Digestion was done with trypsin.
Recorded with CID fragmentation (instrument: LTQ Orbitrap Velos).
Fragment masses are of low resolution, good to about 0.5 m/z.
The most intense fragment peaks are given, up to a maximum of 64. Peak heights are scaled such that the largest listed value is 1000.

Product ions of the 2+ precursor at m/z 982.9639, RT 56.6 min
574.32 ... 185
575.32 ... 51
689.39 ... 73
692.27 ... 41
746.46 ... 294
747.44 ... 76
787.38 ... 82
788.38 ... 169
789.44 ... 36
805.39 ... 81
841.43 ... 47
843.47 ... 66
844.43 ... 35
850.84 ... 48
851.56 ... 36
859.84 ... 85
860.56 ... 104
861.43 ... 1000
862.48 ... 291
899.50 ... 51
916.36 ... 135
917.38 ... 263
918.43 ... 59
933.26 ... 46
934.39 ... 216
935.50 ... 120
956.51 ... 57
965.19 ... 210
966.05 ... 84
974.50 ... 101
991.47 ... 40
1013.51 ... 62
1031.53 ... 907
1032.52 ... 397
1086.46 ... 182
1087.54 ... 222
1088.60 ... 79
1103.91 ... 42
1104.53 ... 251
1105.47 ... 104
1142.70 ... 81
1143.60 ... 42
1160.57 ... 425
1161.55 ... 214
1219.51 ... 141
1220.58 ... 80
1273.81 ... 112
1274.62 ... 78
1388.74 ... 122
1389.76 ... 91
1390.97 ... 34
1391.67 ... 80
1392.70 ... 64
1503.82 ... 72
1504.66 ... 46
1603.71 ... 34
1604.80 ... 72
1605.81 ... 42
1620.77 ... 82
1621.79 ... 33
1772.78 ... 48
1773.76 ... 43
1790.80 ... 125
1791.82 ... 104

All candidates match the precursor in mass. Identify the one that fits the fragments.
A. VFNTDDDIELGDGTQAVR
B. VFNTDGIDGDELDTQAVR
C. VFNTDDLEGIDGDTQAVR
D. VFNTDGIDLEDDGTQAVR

C fits best. Number of matched b and y ions: 14 for A, 13 for B, 22 for C and 16 for D.

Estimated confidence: 0.99
Fragment ions: 861.43 (y8+); 1031.53 (y10+); 1160.57 (y11+); 1032.52 (y10+ iso1); 746.46 (y7+); 862.48 (y8+ iso1); 917.38 (b8-NH3+); 1104.53 (b10+); 1087.54 (b10-NH3+); 934.39 (b8+); 1161.55 (y11+ iso1); 574.32 (y5+); 1086.46 (b10-H2O+); 788.38 (b7-NH3+); 1219.51 (b11+); 916.36 (b8-H2O+); 1790.80 (b17+); 1388.74 (y13+); 935.50 (b8+ iso1); 1273.81 (y12+); 1105.47 (b10+ iso1); 1791.82 (b17+ iso1); 974.50 (y9+); 1389.76 (y13+ iso1); 859.84 (y16++); 787.38 (b7-H2O+); 1620.77 (b15+); 805.39 (b7+); 1220.58 (b11+ iso1); 1391.67 (b13+); 1088.60 (b10-NH3+ iso1); 1274.62 (y12+ iso1); 747.44 (y7+ iso1); 689.39 (y6+); 1604.80 (y15+); 1503.82 (y14+); 843.47 (y8-H2O+); 1392.70 (b13+ iso1); 1013.51 (y10-H2O+); 918.43 (b8-NH3+ iso1); 956.51 (y9-H2O+); 575.32 (y5+ iso1); 1772.78 (b17-H2O+); 1504.66 (y14+ iso1); 1605.81 (y15+ iso1); 692.27 (b6+); 991.47 (b9+); 789.44 (b7-NH3+ iso1); 1603.71 (b15-NH3+); 1621.79 (b15+ iso1)